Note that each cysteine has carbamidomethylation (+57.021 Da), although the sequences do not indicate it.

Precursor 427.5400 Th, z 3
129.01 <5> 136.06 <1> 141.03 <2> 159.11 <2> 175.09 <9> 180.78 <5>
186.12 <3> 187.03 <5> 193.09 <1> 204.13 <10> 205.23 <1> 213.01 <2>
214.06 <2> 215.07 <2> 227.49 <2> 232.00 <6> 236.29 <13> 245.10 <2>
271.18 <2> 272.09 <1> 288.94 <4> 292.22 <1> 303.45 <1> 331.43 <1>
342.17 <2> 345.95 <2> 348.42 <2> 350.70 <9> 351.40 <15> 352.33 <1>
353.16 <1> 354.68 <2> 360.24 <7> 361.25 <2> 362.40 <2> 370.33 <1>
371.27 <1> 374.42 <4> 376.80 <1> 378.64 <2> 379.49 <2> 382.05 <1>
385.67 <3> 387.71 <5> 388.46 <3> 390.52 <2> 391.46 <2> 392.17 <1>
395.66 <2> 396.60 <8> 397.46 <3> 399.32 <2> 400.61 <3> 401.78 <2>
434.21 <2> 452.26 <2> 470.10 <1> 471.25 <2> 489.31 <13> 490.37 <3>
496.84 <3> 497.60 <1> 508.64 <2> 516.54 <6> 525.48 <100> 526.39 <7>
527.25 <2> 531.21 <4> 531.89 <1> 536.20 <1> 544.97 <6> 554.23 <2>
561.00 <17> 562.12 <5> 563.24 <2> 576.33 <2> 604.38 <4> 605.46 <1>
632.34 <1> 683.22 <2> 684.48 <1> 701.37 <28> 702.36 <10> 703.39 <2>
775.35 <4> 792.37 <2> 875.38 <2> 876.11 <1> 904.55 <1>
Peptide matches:
1) CAGYKPDEGKR, probability 0.99
Modifications: only the fixed ones | Molecular formula: C53H85N17O18S | Error: +0.2 ppm | Bond coverage: 8 of 10 | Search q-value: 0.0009 | Organism: Homo sapiens
Peak labels:
175.09  y1
360.24  y3
180.78  y3++
489.31  y4
604.38  y5
701.37  y6
351.40  y6++
496.84  y8++
525.48  y9++
350.70  y9+++
561.00  y10++
232.00  b2
396.60  b7++
214.06  b2-H2O
775.35  b7-NH3
387.71  b7-H2O++
204.13  a2
361.25  y3 iso1
490.37  y4 iso1
605.46  y5 iso1
702.36  y6 iso1

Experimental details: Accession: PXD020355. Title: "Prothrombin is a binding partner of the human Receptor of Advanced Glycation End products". The sample originates from Homo sapiens. The study searched for new binding partners of the receptor for advanced glycation end products (RAGE) in human plasma. It used pull-down assays with the RAGE ectodomain, separated the bound proteins by SDS-PAGE, and identified excised gel bands by LC-MS/MS. Each run is one gel spot or band from a pull-down experiment. The peptides result from digestion with trypsin. Fragment spectra were generated by CID and measured on LTQ Orbitrap. Low-resolution MS/MS; allow 0.5 m/z on fragment masses.